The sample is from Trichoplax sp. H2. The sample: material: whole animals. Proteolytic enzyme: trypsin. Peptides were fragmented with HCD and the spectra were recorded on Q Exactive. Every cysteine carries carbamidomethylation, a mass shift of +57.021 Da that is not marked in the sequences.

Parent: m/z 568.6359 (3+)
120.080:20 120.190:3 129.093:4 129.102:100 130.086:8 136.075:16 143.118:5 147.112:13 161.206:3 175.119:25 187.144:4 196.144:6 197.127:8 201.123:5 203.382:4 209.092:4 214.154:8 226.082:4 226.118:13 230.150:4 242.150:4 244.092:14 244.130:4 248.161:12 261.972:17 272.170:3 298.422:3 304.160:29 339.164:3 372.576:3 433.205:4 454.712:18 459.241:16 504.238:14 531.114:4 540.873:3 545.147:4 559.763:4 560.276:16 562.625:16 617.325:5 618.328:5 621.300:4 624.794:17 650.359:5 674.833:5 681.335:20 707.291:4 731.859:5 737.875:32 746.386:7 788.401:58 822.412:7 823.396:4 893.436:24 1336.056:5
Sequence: KTLLESDLNRTEER
Estimated confidence: 99%
PTMs: none | Formula: C70H122N22O27 | Calculated monoisotopic mass: 1702.8850 Da | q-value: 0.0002 | Protein: Tropomyosin (TRIADDRAFT_51860, B3RL32) | Order taken from the database: S6-D7, L8-T11
Annotation:
y(13)^2: 788.401
y(12)^2: 737.875
y(2): 304.160
y(1): 175.119
y(11)^2: 681.335
y(10)^2: 624.794
y(7)^2: 459.241
p-H2O^3: 562.625
y(9)^2: 560.276
b(2): 230.150
y(3): 433.205